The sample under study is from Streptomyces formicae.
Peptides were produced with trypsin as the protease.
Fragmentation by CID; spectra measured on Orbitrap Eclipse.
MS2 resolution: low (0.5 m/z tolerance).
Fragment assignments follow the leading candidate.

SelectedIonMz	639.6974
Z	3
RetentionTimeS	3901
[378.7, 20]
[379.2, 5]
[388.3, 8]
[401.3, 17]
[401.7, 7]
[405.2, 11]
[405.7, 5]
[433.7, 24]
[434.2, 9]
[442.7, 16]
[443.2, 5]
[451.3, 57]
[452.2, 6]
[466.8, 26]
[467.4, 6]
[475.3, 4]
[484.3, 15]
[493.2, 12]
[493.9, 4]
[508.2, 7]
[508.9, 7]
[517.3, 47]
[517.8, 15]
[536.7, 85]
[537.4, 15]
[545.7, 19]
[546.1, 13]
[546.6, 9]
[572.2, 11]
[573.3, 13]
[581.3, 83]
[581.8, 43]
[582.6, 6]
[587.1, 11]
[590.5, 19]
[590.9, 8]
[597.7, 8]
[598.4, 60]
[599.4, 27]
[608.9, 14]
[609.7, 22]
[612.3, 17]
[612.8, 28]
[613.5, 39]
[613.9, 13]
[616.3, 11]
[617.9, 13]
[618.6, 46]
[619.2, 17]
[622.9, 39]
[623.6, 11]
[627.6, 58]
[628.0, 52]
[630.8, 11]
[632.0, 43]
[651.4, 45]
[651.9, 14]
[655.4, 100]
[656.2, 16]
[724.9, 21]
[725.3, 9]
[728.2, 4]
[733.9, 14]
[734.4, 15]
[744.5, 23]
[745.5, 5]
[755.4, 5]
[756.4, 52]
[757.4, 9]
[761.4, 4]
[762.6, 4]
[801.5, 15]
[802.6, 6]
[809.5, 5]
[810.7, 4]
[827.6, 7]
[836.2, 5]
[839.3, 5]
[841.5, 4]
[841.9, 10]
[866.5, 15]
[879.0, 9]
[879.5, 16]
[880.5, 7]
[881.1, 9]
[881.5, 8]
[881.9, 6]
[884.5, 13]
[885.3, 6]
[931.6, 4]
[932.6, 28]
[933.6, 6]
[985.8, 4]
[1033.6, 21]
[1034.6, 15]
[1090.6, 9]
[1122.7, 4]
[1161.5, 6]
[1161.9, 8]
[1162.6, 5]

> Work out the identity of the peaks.
451.3: y1+ +K(+304.21) | 598.4: y2+ +M(+15.99) | 655.4: y3+ +G | 756.4: y4+ +T | 378.7: y4++ | 884.5: y6+ +GA | 442.7: y6++ | 493.2: y7++ +T | 651.4: y10++ +QGM | 744.5: b4+ | 801.5: b5+ +G | 932.6: b6+ +M | 466.8: b6++ | 1033.6: b7+ +T | 517.8: b7++ | 1090.6: b8+ +G | 581.3: b9++ +A | 632.0: b10++ +T | 734.4: b12++ +GM(+15.99) | 809.5: y5-H2O+ | 536.7: b8-H2O++ | 622.9: b10-H2O++ | 724.9: b12-H2O++ | 452.2: y1+ isotope | 599.4: y2+ isotope | 656.2: y3+ isotope | 745.5: b4+ isotope | 802.6: b5+ isotope | 933.6: b6+ isotope | 1034.6: b7+ isotope

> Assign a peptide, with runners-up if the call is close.
(+304.21)-VIVQGMTGATGM(+15.99)K(+304.21), firm